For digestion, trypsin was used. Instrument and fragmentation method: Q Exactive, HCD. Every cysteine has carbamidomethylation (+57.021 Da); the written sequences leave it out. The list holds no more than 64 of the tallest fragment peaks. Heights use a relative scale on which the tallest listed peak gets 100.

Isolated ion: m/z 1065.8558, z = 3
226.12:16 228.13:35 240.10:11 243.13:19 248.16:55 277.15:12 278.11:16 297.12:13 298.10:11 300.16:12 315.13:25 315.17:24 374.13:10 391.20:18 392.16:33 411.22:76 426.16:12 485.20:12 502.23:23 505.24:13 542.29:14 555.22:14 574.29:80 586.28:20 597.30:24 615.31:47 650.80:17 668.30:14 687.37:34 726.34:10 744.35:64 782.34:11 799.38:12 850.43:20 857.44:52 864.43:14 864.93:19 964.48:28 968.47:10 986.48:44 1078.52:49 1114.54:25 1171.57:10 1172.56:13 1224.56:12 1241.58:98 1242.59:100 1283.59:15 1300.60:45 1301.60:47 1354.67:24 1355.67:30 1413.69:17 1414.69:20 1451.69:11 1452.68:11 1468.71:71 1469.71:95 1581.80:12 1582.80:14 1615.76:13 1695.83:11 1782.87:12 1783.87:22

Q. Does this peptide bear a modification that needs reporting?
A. No, none to report.

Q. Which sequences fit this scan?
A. DGSNKLELEQGEISNINIYNNYLYYTK
ID confidence: 0.99

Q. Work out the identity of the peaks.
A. 248.16 (y2); 411.22 (y3); 574.29 (y4); 687.37 (y5); 850.43 (y6); 964.48 (y7); 1078.52 (y8); 1241.58 (y9); 1354.67 (y10); 1468.71 (y11); 1581.80 (y12); 1695.83 (y13); 1782.87 (y14); 374.13 (b4); 502.23 (b5); 615.31 (b6); 744.35 (b7); 857.44 (b8); 986.48 (b9); 1114.54 (b10); 1171.57 (b11); 586.28 (b11^2+); 1300.60 (b12); 650.80 (b12^2+); 1413.69 (b13); 864.43 (b16^2+); 1224.56 (y9-NH3); 1451.69 (y11-NH3); 485.20 (b5-NH3); 597.30 (b6-H2O); 726.34 (b7-H2O); 968.47 (b9-H2O); 1283.59 (b12-NH3); 228.13 (int(NI)); 243.13 (int(LE)); 277.15 (int(IY)); 278.11 (int(YN)); 297.12 (int(EQG-H2O)); 300.16 (int(GEI)); 315.13 (int(EQG)); 315.17 (int(ISN)); 391.20 (int(NIY)); 392.16 (int(YNN)); 505.24 (int(NIYN)); 555.22 (int(YNNY)); 864.93 (b16^2+ iso1); 1172.56 (b11 iso1); 1242.59 (y9 iso1); 1301.60 (b12 iso1); 1355.67 (y10 iso1); 1414.69 (b13 iso1); 1452.68 (y11-NH3 iso1); 1469.71 (y11 iso1); 1582.80 (y12 iso1); 1783.87 (y14 iso1)

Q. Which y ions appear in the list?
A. y2, y3, y4, y5, y6, y7, y8, y9, y10, y11, y12, y13 and y14.

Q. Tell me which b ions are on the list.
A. b4, b5, b6, b7, b8, b9, b10, b11, b12, b13 and b16.

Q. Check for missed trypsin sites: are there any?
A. 1 (after K5).

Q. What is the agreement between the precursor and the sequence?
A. Calc. m/z 1065.8542, error +1.5 ppm.